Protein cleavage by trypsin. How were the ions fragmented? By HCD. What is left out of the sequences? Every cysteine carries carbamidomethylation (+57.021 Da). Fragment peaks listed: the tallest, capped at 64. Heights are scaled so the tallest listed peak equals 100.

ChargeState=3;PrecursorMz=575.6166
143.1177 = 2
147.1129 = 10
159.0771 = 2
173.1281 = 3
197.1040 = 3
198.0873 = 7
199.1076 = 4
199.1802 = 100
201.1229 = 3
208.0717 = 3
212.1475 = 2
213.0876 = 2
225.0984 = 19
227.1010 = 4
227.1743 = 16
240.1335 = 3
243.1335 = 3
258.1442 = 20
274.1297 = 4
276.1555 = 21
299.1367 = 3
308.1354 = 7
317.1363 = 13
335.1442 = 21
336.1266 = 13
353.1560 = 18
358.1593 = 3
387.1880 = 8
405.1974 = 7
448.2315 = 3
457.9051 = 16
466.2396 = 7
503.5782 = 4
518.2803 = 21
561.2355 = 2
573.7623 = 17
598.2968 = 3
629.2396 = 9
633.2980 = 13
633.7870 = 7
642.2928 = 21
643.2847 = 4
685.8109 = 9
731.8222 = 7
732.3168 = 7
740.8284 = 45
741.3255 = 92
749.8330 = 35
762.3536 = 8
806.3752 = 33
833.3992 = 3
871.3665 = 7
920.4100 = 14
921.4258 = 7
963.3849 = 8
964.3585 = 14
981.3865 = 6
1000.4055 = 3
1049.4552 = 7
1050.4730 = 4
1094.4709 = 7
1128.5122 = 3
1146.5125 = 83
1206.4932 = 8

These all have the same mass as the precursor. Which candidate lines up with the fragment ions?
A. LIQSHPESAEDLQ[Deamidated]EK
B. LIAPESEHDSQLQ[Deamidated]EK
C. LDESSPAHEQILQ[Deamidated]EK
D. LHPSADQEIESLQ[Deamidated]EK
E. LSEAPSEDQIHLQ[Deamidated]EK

Candidate A.

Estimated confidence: 0.99
Fragment matches:
- y1, 147.11
- y2, 276.16
- y3, 405.20
- y4, 518.28
- y5, 633.30
- y6, 762.35
- y7, 833.40
- y8, 920.41
- y9, 1049.46
- y10, 1146.51
- y10(2+), 573.76
- y11(2+), 642.29
- y12(2+), 685.81
- y13(2+), 749.83
- y14(2+), 806.38
- b2, 227.17
- y2-H2O, 258.14
- y3-H2O, 387.19
- y10-H2O, 1128.51
- y11-NH3(2+), 633.79
- y13-H2O(2+), 740.83
- y13-NH3(2+), 741.33
- a2, 199.18
- int SA, 159.08
- int SH-CO, 197.10
- int PE-CO, 199.11
- int SH, 225.10
- int PE, 227.10
- int LQ[Deamidated], 243.13
- int QSH-H2O, 335.14
- int QSH, 353.16
- int EDL, 358.16
- int IQSH, 466.24
- int PESAED, 629.24